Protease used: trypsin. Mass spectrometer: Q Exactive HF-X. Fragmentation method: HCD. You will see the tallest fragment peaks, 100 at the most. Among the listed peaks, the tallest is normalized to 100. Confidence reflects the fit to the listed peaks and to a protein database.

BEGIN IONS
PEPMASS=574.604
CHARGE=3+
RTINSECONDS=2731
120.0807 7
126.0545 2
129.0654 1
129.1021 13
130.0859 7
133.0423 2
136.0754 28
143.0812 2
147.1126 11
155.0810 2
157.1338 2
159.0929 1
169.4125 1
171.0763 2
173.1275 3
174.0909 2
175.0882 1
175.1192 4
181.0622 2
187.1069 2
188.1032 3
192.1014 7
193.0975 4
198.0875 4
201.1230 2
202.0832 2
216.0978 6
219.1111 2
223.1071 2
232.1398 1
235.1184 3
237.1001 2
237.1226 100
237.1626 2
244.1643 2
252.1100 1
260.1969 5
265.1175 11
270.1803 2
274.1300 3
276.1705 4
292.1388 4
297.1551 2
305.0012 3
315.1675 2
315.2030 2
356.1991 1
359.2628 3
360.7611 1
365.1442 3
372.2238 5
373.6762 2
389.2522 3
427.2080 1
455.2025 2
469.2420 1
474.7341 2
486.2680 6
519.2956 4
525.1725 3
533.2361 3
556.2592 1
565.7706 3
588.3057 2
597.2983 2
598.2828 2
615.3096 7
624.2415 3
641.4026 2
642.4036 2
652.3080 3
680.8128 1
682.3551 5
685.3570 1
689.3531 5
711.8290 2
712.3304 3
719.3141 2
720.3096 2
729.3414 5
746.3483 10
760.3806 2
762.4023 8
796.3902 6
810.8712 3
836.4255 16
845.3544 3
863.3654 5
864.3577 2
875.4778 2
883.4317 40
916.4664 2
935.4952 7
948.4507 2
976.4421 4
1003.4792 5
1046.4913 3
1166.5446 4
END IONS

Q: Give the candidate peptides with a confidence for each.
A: TYGPHYSGIMENGPAK (confident, 99%)

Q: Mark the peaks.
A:
147.1126	y1
315.2030	y3
372.2238	y4
486.2680	y5
615.3096	y6
746.3483	y7
373.6762	y7^2
916.4664	y9
1003.4792	y10
1166.5446	y11
652.3080	y12^2
729.3414	y14^2
810.8712	y15^2
265.1175	b2
556.2592	b5
719.3141	b6
863.3654	b8
976.4421	b9
129.1021	y1-18
130.0859	y1-17
201.1230	y2-17
469.2420	y5-17
597.2983	y6-18
598.2828	y6-17
845.3544	b8-18
237.1226	a2
948.4507	a9
155.0810	int(GP)
235.1184	int(PH)
292.1388	int(GPH)
455.2025	int(YGPH)
136.0754	Imm-Y

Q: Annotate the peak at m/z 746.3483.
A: m/z 746.3483 corresponds to y7, i.e. the last 7 residues (MENGPAK), charge 1+.

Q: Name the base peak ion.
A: Identity of m/z 237.1226: a2 - the first 2 residues (TY), charge 1+, minus CO.

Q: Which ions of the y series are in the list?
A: y1, y3, y4, y5, y6, y7, y9, y10, y11, y12, y14 and y15.